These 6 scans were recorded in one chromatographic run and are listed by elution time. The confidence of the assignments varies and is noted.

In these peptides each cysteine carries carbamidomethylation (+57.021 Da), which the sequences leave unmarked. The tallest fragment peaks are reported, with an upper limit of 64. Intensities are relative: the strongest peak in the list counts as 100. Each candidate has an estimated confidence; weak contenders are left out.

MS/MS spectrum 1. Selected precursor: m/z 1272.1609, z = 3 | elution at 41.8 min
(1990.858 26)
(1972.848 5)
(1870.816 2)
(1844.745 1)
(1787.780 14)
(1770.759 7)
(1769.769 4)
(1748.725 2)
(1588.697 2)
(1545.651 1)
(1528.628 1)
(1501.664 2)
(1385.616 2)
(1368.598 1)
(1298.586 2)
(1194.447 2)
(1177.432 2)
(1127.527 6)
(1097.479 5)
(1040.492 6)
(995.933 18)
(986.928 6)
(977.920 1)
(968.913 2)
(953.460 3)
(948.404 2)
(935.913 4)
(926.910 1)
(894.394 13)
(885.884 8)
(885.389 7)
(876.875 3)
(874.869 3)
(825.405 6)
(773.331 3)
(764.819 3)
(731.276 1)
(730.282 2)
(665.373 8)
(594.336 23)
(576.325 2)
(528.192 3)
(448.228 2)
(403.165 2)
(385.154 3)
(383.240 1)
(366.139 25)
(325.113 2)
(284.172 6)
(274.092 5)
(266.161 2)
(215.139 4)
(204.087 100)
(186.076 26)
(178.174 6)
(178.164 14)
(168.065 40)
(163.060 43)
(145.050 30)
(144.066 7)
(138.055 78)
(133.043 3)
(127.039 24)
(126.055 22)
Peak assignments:
y2: 284.172
y3: 383.240
y5: 594.336
y6: 665.373
y7: 825.405
y8: 953.460
y9: 1040.492
y10: 1127.527
y12: 1298.586
y13: 1385.616
y14: 1545.651
y14 2+: 773.331
b3: 403.165
b11: 1194.447
y2-H2O: 266.161
y13-NH3: 1368.598
y14-NH3: 1528.628
y14-NH3 2+: 764.819
b3-H2O: 385.154
b7-H2O: 730.282
b11-NH3: 1177.432
a2: 215.139
HexNAc fragment: 138.055
HexNAc fragment: 144.066
HexNAc-2H2O: 168.065
HexNAc-H2O: 186.076
HexNAc: 204.087
HexHexNAc: 366.139
Hex2HexNAc: 528.192
Y0 2+: 894.394
Y1 2+: 995.933
Y2 2+: 1097.479
Y0: 1787.780
Y1: 1990.858
internal-PNVH: 448.228
imm C(cam): 133.043
Possible sequences:
1. EICSGNSSQCAPNVHK, glycosylated (about 2027 Da of glycan, composition uncertain) | good, 90%

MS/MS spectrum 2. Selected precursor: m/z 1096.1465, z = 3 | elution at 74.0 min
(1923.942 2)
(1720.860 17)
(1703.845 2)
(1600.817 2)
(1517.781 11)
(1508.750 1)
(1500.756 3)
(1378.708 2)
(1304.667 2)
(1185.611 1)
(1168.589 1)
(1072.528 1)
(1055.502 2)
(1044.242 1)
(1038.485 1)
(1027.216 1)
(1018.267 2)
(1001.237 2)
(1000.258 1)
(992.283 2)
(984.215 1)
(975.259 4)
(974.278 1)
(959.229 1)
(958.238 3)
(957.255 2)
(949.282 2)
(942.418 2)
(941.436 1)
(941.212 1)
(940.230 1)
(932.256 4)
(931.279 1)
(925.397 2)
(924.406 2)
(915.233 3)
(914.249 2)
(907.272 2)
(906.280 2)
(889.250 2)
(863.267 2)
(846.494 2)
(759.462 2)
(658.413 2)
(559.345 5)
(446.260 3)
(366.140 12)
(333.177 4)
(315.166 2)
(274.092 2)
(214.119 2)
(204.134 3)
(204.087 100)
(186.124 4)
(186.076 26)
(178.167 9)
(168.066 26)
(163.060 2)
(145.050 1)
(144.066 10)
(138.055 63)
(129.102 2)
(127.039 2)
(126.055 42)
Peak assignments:
y2: 204.134
y3: 333.177
y4: 446.260
y5: 559.345
y6: 658.413
y7: 759.462
y8: 846.494
y12: 1304.667
b2: 214.119
b10: 1072.528
b11: 1185.611
y1-H2O: 129.102
b9-H2O: 941.436
b9-NH3: 942.418
b10-NH3: 1055.502
b11-NH3: 1168.589
a2: 186.124
a3: 315.166
HexNAc fragment: 138.055
HexNAc fragment: 144.066
HexNAc-2H2O: 168.066
HexNAc-H2O: 186.076
HexNAc: 204.087
HexHexNAc: 366.140
Y0: 1517.781
Y1: 1720.860
Y2: 1923.942
Possible sequences:
1. NVETNNSTVLIEGK with an N-glycan of about 1769 Da, composition not settled | good, 90%

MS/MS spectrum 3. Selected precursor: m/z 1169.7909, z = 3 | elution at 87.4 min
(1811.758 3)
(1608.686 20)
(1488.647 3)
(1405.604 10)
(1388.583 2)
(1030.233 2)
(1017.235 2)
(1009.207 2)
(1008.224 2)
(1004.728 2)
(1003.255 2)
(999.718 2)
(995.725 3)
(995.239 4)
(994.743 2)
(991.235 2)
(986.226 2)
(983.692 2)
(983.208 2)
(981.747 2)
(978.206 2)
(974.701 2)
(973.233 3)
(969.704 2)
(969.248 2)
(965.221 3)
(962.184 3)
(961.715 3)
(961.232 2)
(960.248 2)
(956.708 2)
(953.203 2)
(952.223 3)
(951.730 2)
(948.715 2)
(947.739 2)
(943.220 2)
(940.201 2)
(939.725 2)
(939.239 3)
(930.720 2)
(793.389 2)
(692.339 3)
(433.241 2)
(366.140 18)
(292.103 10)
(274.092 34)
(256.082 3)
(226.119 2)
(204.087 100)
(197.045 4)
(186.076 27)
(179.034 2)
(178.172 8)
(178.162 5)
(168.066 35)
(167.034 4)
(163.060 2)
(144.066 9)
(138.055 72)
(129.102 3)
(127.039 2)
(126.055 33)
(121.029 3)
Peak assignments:
y4: 433.241
y6: 692.339
y7: 793.389
y1-H2O: 129.102
HexNAc fragment: 138.055
HexNAc fragment: 144.066
HexNAc-2H2O: 168.066
HexNAc-H2O: 186.076
HexNAc: 204.087
NeuAc-H2O: 274.092
NeuAc: 292.103
HexHexNAc: 366.140
Y0: 1405.604
Y1: 1608.686
Y2: 1811.758
Possible sequences:
1. DYGN[Glycan:HexNAc5Hex4Fuc1NeuAc1]YTCVATNK selected as M+1 | good, 90%
Backbone bonds with an ion: 3 of 11

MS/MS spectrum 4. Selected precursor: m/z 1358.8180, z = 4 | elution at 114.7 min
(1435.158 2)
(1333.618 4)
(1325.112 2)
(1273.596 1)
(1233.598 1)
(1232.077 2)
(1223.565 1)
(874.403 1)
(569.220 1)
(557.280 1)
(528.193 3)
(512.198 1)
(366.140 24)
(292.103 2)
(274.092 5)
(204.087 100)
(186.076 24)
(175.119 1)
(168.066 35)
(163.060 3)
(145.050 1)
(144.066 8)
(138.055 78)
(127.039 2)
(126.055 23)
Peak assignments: none made
Possible sequences: unknown

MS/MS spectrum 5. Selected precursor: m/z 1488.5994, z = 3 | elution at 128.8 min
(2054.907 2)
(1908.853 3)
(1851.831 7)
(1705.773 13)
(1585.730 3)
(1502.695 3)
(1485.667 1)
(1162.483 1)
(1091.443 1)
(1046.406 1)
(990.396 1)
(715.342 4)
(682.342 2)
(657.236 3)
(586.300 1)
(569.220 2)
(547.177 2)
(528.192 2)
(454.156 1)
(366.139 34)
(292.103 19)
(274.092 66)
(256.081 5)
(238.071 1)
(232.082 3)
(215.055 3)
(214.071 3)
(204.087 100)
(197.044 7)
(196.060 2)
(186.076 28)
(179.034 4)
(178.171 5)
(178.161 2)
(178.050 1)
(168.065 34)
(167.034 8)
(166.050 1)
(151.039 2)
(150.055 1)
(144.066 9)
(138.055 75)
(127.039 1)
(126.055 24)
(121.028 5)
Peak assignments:
y4: 586.300
y5: 715.342
y7: 990.396
y8: 1091.443
y9: 1162.483
HexNAc fragment: 138.055
HexNAc fragment: 144.066
HexNAc-2H2O: 168.065
HexNAc-H2O: 186.076
HexNAc: 204.087
NeuAc-H2O: 274.092
NeuAc: 292.103
HexHexNAc: 366.139
Hex2HexNAc: 528.192
HexHexNAcNeuAc: 657.236
Y0: 1502.695
Y1: 1705.773
Y1+Fuc: 1851.831
Y2: 1908.853
Y2+Fuc: 2054.907
Possible sequences:
1. LLN[Glycan:HexNAc7Hex5Fuc1NeuAc2]ATCDEYFTR selected as M+1 | good, 90%
Backbone bonds with an ion: 5 of 11
From protein: Solute carrier family 12 member 5 (Slc12a5, Q91V14)
Location: 349-360

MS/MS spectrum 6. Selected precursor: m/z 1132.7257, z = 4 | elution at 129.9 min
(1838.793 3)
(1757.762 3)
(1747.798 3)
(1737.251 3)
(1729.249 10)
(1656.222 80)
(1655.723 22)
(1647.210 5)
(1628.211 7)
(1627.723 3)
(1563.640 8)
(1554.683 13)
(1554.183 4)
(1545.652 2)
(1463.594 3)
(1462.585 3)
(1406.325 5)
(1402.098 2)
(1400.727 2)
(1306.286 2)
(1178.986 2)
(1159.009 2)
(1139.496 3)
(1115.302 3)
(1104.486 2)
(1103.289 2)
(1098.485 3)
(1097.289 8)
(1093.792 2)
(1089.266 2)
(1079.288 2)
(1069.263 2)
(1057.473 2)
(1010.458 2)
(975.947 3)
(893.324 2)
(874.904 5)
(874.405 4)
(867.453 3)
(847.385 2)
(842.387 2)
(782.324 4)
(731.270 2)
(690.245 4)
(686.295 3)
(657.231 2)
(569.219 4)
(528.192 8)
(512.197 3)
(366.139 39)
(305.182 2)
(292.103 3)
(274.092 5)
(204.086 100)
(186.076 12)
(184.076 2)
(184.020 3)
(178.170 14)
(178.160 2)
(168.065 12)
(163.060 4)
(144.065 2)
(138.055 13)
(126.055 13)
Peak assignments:
y3: 305.182
b8: 847.385
b9: 1010.458
b10: 1139.496
b12: 1462.585
b13: 1563.640
HexNAc fragment: 138.055
HexNAc fragment: 144.065
HexNAc-2H2O: 168.065
HexNAc-H2O: 186.076
HexNAc: 204.086
HexHexNAc: 366.139
Hex2HexNAc: 528.192
Y0 2+: 1554.183
Y1 2+: 1655.723
b12 M+1: 1463.594
Y0 2+ M+1: 1554.683
Y1 2+ M+1: 1656.222
Possible sequences:
1. LQAQDSGFYECYTPSTDTQYLGNYSAK with an N-glycan of about 1420 Da, composition not settled, taking the precursor as the M+1 isotope peak | good, 90%

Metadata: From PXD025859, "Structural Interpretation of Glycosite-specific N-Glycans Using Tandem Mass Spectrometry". The study develops StrucGP, an algorithm for interpreting site-specific N-glycan structures on intact glycopeptides from tandem mass spectra. Intact glycopeptides from mouse brain, Drosophila cells and a mixture of four standard glycoproteins were analysed, using different combinations of desalting and enrichment columns and exoglycosidase digestions (sialidase, fucosidase, hexosaminidase, galactosidase) to validate the structure assignments. Conditions of this sample: organism: Mus musculus; material: brain; treatment: untreated; extract: C18 desalting, MAX then HILIC glycopeptide enrichment. The digestion used trypsin. Acquisition: HCD on Orbitrap Fusion Lumos.